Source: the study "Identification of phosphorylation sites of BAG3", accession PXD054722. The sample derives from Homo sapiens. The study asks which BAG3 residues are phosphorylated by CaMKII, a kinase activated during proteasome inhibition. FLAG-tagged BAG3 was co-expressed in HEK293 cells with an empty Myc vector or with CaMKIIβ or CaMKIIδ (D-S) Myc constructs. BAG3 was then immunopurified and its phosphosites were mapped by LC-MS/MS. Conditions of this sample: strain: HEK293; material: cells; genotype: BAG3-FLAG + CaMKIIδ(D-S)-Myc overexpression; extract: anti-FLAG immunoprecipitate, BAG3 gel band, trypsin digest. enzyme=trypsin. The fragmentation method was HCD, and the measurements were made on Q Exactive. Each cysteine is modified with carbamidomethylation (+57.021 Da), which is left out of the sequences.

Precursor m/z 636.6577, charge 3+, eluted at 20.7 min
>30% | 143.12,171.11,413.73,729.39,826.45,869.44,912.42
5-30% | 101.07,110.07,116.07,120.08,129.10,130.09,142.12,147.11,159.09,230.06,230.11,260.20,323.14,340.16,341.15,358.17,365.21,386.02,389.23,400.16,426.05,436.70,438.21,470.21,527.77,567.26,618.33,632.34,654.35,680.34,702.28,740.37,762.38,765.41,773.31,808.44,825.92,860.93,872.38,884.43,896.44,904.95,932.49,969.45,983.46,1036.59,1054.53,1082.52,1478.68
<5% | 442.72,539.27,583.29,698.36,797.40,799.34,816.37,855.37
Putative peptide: VASGNGDRDPLPPGWEIK
Probability correct: 99%
Other possibilities: none in contention
Elemental formula: C84H130N24O27
Precursor mass error: -1.3 ppm
Matched intensity: 69%
Backbone bonds with an ion: 12 of 17
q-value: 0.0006
From protein: BAG family molecular chaperone regulator 3 (BAG3, O95817)
Measured neutral mass: 1906.951 Da
Cleavage: one end was not made by the enzyme
Ions assigned: y1-H2O (129.10), y1-NH3 (130.09), a2 (143.12), y1 (147.11), immonium W (159.09), b2 (171.11), y2 (260.20), y3 (389.23), y7++ (413.73), b9++ (436.70), internal PPGW (438.21), internal PGWE (470.21), internal PPGWE (567.26), internal PGWEI (583.29), y5 (632.34), internal PPGWEI (680.34), y6 (729.39), y14++ (797.40), y7-H2O (808.44), y15++ (825.92), y7 (826.45), b9-NH3 (855.37), y16-NH3++ (860.93), y16++ (869.44), b9 (872.38), y17-NH3++ (896.44), y17++ (904.95), b10 (969.45), y9 (1036.59), a11 (1054.53), b11 (1082.52)